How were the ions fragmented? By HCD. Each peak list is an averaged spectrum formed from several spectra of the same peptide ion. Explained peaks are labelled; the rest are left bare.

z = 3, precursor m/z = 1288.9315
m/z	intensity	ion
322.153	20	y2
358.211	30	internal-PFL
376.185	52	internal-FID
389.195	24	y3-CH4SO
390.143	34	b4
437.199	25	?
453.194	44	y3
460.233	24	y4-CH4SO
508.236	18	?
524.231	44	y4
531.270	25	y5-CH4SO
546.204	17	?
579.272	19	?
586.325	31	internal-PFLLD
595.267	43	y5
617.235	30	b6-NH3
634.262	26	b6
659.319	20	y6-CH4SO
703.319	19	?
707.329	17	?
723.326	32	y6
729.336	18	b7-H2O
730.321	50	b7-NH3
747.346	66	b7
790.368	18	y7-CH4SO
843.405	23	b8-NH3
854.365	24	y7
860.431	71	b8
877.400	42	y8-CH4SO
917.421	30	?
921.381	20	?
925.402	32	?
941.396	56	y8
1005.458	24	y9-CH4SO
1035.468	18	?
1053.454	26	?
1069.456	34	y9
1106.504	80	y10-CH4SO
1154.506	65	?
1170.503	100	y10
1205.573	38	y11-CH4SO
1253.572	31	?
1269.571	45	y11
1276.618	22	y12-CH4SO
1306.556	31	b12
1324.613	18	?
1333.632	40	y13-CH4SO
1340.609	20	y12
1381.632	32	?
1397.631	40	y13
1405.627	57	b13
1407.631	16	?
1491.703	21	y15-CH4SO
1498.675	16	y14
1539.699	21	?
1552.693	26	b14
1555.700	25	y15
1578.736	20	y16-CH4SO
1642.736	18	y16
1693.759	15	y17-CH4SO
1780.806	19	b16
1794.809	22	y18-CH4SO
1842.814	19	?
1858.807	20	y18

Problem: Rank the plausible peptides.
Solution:
1. SGMNPFLLDSEDVFIDLLTDSGTGAVTQSMQAAMM[+15.9949]R [fairly confident]
2. SGMNPFLLDSEDVFIDLLTDSGTGAVTQSMQAAM[+15.9949]MR [doubtful]
Localization is not certain.

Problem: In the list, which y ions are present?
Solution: y2, y3, y4, y5, y6, y7, y8, y9, y10, y11, y12, y13, y14, y15, y16 and y18.

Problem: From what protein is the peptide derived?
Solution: Tryptophanase (tnaA, P0A853), residues 34 to 69.